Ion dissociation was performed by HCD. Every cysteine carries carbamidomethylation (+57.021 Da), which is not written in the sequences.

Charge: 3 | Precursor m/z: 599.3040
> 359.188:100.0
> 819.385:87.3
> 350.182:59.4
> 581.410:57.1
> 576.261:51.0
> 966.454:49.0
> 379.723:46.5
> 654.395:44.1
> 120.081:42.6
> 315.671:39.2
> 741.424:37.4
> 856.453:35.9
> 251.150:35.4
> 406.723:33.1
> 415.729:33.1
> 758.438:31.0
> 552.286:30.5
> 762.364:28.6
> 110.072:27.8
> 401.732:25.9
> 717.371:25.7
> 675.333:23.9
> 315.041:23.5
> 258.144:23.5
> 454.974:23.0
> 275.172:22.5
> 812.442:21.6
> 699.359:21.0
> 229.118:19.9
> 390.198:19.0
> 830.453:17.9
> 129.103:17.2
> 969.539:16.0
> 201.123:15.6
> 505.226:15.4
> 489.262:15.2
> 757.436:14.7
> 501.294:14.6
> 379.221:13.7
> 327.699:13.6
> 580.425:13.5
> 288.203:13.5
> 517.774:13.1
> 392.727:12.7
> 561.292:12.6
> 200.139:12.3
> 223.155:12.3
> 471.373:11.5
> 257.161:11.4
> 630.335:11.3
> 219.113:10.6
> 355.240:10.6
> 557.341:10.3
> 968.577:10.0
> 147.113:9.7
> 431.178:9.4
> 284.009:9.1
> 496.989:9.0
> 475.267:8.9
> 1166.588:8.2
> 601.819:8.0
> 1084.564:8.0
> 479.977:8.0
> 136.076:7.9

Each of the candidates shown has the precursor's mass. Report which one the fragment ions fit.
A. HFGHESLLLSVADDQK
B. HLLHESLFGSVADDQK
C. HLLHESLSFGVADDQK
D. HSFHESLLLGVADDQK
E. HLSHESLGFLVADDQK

B - HLLHESLFGSVADDQK. In terms of matched b and y ions, the counts are 9 for A, 20 for B, 17 for C, 7 for D and 8 for E.

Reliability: 99%
Ion assignments:
* 359.188 = b6++
* 819.385 = y8
* 350.182 = b6-H2O++
* 576.261 = y5
* 966.454 = y9
* 120.081 = F immonium
* 315.671 = b5++
* 251.150 = b2
* 406.723 = b7-H2O++
* 415.729 = b7++
* 552.286 = b10-H2O++
* 762.364 = y7
* 110.072 = H immonium
* 717.371 = b6
* 675.333 = y6
* 258.144 = y2-NH3
* 275.172 = y2
* 812.442 = b7-H2O
* 699.359 = b6-H2O
* 390.198 = y3
* 830.453 = b7
* 129.103 = y1-H2O
* 201.123 = int. SL
* 505.226 = y4
* 489.262 = b8++
* 501.294 = b4
* 517.774 = b9++
* 561.292 = b10++
* 223.155 = a2
* 257.161 = y2-H2O
* 630.335 = b5
* 147.113 = y1
* 601.819 = b11-H2O++